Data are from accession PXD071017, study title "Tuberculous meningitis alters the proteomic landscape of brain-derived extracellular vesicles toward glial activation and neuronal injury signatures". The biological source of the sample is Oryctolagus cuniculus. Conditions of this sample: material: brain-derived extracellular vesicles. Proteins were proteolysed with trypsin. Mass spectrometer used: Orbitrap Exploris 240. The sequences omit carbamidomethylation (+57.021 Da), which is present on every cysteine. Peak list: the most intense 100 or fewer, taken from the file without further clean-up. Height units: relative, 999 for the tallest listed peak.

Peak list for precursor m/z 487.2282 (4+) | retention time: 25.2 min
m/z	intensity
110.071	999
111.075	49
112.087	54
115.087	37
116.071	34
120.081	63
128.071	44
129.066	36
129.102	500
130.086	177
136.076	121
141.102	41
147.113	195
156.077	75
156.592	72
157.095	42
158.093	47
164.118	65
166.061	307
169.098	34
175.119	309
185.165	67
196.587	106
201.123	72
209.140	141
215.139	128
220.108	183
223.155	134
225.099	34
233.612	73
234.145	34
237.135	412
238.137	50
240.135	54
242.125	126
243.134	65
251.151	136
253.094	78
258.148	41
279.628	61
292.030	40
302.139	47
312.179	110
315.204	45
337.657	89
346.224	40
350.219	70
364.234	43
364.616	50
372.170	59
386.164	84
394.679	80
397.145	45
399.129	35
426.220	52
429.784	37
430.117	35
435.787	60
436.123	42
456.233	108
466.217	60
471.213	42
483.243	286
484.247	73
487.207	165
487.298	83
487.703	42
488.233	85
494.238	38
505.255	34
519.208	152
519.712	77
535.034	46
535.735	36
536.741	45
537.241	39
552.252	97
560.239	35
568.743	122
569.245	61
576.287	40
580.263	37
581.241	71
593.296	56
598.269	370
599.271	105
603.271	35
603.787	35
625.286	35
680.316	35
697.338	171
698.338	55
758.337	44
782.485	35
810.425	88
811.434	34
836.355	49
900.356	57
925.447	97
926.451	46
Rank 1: VHLENM[+15.9949]GSHDIVDGNHR
Assignment confidence: near certain
Mods: oxidation on M6
Formula: C79H124N28O28S
Precursor mass error: -1.2 ppm
Explained intensity: 53%
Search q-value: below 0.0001
Observed mass: 1944.884 Da
Order not fixed by the main ion series: V1-H2, N5-M6, G7-H9
What each peak is:
110.071 immonium H
111.075 immonium H M+1
112.087 immonium R-NH3
156.592 y2++
158.093 y1-NH3
175.119 y1
209.140 a2
215.139 internal LE-CO
223.155 internal HL-CO
225.099 internal SH
233.612 y4-NH3++
237.135 b2
238.137 b2 M+1
240.135 b4++
242.125 y4++
243.134 internal LE
251.151 internal HL
253.094 internal HD
312.179 y2
350.219 b3
397.145 internal GSHD
426.220 y3
466.217 y4-NH3
483.243 y4
484.247 y4 M+1
494.238 internal HLEN
568.743 b10++
569.245 b10++ M+1
580.263 y5-H2O
581.241 y5-NH3
598.269 y5
599.271 y5 M+1
603.787 y11++
625.286 b11++
680.316 y6-NH3
697.338 y6
698.338 y6 M+1
810.425 y7
811.434 y7 M+1
925.447 y8
926.451 y8 M+1